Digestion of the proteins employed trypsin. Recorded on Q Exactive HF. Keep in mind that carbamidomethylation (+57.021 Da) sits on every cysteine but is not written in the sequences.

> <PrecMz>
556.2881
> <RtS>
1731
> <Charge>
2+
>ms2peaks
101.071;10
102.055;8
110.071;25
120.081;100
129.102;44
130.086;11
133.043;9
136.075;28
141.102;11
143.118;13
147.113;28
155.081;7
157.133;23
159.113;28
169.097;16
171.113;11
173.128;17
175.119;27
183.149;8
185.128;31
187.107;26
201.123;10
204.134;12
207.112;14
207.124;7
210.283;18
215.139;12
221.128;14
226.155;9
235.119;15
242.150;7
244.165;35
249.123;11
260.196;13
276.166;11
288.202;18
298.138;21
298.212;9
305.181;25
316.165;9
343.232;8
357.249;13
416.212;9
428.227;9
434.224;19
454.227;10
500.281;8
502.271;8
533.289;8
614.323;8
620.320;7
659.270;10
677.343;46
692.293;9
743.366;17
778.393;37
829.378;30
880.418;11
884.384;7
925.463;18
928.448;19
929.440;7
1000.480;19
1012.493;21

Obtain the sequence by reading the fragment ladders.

The 2+ precursor at m/z 556.2881 corresponds to a neutral mass of 1110.562 Da.

We read the y series from the C-terminus, starting from water plus a proton (19.018):
y1 147.113: +128.095 = K
y2 204.134: +57.021 = G
y3 305.181: +101.047 = T
y4 434.224: +129.043 = E
y5 533.289: +99.065 = V
y6 620.320: +87.031 = S
y7 677.343: +57.023 = G
y8 778.393: +101.050 = T
y9 925.463: +147.070 = F
y10 1012.493: +87.030 = S
Gap between the last y ion and the whole peptide (MH+): 99.08 = V

Calculated mass 1110.556 Da; matched peptide VSFTGSVETGK.

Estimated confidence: 99%
Fragment annotation: F immonium at 120.081; y_7 at 677.343; y_1-H2O at 129.102; y_8 at 778.393; y_1 at 147.113; a_2 at 159.113; b_2 at 187.107; y_3 at 305.181; y_10 at 1012.493; y_4 at 434.224; y_9 at 925.463; b_2-H2O at 169.097; y_2 at 204.134; y_1-NH3 at 130.086; y_9-H2O^2 at 454.227; y_4-H2O at 416.212; b_3-H2O at 316.165; y_5 at 533.289; E immonium at 102.055; y_6 at 620.320